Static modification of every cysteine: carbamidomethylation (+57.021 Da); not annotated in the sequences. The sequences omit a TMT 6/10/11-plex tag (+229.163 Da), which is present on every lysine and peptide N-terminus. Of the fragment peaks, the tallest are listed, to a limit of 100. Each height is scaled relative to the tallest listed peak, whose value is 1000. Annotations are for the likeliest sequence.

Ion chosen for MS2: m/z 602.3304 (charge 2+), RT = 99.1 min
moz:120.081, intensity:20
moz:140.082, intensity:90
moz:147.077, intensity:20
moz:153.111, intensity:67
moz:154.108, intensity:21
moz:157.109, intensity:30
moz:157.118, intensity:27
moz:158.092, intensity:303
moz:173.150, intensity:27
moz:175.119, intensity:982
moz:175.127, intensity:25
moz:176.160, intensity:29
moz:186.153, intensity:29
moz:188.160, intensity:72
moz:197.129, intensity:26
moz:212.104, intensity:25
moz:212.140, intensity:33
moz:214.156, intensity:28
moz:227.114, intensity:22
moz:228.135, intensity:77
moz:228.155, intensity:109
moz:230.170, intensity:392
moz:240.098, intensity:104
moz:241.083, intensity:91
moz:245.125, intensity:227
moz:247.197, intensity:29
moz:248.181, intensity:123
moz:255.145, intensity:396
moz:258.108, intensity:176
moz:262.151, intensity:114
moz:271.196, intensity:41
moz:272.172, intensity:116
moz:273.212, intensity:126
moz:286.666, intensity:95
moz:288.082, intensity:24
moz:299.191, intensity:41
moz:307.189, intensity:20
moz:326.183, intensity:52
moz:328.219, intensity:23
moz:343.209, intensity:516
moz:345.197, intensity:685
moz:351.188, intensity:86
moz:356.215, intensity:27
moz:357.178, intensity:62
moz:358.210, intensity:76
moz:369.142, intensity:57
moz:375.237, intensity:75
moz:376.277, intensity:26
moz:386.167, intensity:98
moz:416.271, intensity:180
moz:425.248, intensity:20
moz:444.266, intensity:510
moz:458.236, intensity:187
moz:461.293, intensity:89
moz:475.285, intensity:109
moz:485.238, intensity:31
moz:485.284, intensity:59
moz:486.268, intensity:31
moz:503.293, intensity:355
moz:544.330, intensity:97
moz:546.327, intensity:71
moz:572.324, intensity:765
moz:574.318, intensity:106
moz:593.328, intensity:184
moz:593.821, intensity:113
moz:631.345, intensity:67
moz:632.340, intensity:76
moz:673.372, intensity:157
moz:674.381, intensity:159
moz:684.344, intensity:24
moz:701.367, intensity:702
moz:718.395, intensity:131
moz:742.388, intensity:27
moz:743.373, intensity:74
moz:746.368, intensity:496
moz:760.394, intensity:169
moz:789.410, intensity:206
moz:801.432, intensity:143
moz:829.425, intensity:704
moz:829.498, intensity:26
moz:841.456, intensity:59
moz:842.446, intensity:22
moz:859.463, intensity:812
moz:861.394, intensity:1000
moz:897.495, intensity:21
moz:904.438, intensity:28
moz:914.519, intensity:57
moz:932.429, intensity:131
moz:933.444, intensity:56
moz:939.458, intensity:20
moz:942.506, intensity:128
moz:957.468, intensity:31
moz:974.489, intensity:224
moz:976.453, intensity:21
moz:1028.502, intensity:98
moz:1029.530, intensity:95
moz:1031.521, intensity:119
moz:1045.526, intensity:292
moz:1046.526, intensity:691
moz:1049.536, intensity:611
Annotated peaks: 157.11 = y1-H2O, 158.09 = y1-NH3, 175.12 = y1, 228.14 = internal VQ, 230.17 = tag ion, 240.10 = internal QE-H2O, 245.13 = y2-NH3, 258.11 = internal QE, 262.15 = y2, 345.20 = b1, 357.18 = internal VQE, 358.21 = y3-NH3, 375.24 = y3, 386.17 = internal QEQ, 416.27 = a2, 444.27 = b2, 485.24 = internal VQEQ, 485.28 = y4-H2O, 486.27 = y4-NH3, 503.29 = y4, 544.33 = a3, 572.32 = b3, 593.33 = parent-H2O^2, 593.82 = parent-NH3^2, 632.34 = y5, 673.37 = a4, 684.34 = b4-NH3, 701.37 = b4, 742.39 = y6-H2O, 743.37 = y6-NH3, 760.39 = y6, 801.43 = a5, 829.43 = b5, 841.46 = y7-H2O, 859.46 = y7, 914.52 = a6, 942.51 = b6
Hits:
#1 DVQEQLSR (99%)
Modifications: only the fixed ones; Calculated monoisotopic mass: 1202.6458 Da; Precursor mass error: +0.4 ppm; Backbone bonds with an ion: 7 of 7; Source protein: Rho-associated protein kinase 2 (ROCK2, O75116); Location: 998-1005; Organism: Homo sapiens; Order taken from the database: none

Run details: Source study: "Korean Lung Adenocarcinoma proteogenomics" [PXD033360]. This one is from Homo sapiens. Conditions of this sample: material: lung tissue; clinical group: never-smoker lung adenocarcinoma without EGFR or ALK alteration; extract: tryptic peptides, high-pH reversed-phase fraction, global proteome; fraction: 17. Digested with trypsin. Spectra from Q Exactive, fragmentation method HCD.